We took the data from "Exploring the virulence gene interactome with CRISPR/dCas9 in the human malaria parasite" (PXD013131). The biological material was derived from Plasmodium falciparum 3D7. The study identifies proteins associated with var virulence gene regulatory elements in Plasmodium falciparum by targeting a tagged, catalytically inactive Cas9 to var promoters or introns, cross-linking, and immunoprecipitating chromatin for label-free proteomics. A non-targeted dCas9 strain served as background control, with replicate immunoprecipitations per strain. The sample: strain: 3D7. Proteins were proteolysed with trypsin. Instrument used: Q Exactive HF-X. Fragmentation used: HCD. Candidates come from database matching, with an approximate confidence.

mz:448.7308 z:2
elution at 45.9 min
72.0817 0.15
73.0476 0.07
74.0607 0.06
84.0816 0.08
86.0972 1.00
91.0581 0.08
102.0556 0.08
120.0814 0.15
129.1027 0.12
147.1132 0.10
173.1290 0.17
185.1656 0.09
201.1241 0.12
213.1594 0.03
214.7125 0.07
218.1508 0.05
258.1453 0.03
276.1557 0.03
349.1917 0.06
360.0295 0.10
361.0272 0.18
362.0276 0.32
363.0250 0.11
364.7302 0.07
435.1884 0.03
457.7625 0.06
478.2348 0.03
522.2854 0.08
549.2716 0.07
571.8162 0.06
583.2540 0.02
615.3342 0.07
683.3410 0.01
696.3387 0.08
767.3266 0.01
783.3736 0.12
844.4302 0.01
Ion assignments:
147.11 y1
218.15 y2
349.19 y3
478.23 y4
549.27 y5
696.34 y6
783.37 y7
201.12 b2
129.10 y1-H2O
173.13 a2
435.19 internal-SFAE
84.08 immonium K-NH3
86.10 immonium L/I
102.06 immonium E
120.08 immonium F
Match: ISFAEMAK
Confidence in the match: 99%
Explained intensity: 57%; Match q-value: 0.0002; Taxon: Plasmodium falciparum; Neutral mass: 895.447 Da; Order taken from the database: none